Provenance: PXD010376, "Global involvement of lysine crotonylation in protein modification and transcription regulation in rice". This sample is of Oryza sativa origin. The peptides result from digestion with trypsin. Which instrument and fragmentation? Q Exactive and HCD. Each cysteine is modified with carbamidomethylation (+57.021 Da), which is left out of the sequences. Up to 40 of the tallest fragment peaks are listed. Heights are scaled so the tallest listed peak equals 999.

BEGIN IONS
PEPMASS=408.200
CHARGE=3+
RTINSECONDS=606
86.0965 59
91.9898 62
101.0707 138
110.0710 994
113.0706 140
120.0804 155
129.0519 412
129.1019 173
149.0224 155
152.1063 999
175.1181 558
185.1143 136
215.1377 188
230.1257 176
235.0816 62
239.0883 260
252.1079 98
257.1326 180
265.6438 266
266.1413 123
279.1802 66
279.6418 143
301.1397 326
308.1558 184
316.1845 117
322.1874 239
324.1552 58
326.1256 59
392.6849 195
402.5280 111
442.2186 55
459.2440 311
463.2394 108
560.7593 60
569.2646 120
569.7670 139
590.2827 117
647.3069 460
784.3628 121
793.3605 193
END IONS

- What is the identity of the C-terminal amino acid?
  Residue: arginine (R).

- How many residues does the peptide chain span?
  The peptide has 9 residues.

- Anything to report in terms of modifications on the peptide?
  Yes, the peptide carries crotonylation on K2.

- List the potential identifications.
  QK(+68.03)NHGMHFR (confidence 99%)

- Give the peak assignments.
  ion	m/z
a(1)	101.0707
imm H	110.0710
imm F	120.0804
y(1)	175.1181
y(3)^2	230.1257
internal NH	252.1079
b(4)-H2O^2	279.6418
b(2)-NH3	308.1558
y(2)	322.1874
y(5)^2	324.1552
internal HGM	326.1256
y(6)^2	392.6849
precursor-NH3^3	402.5280
y(3)-NH3	442.2186
y(3)	459.2440
y(4)	590.2827
y(5)	647.3069
y(6)	784.3628